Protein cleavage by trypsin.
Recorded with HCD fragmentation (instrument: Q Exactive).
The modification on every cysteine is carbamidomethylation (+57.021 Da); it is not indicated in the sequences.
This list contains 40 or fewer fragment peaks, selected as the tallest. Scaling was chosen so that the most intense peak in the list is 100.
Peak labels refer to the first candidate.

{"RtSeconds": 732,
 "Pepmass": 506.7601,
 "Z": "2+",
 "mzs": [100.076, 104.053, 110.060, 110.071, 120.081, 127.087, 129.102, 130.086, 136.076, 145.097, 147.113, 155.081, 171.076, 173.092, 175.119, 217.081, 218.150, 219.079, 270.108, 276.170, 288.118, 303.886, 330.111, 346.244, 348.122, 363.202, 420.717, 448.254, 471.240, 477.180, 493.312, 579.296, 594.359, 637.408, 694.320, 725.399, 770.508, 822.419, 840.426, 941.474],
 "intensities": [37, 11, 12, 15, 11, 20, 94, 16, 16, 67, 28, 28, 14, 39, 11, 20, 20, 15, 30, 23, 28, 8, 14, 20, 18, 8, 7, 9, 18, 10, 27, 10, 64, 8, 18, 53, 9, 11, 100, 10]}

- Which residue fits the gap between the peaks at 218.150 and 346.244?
  The match is lysine (K): gap 128.094, residue mass 128.095.

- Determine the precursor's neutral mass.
  Applying (m/z − 1.00728) × 2 yields 1011.506 Da.

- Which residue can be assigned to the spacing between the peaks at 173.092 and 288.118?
  Difference 115.026, in line with aspartate (D) (residue mass 115.027).

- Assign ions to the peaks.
  104.053 M immonium | 120.081 F immonium | 129.102 y1-H2O | 130.086 y1-NH3 | 145.097 a2 | 147.113 y1 | 155.081 b2-H2O | 173.092 b2 | 217.081 TD internal | 218.150 y2 | 270.108 b3-H2O | 276.170 FK internal | 288.118 b3 | 330.111 TDM-H2O internal | 346.244 y3 | 348.122 TDM internal | 363.202 y6++ | 420.717 y7++ | 448.254 TFKA internal | 471.240 y8++ | 493.312 y4 | 594.359 y5 | 725.399 y6 | 822.419 y7-H2O | 840.426 y7 | 941.474 y8

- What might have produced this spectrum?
  ATDMTFKAK [secure]

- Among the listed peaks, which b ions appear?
  b2 and b3.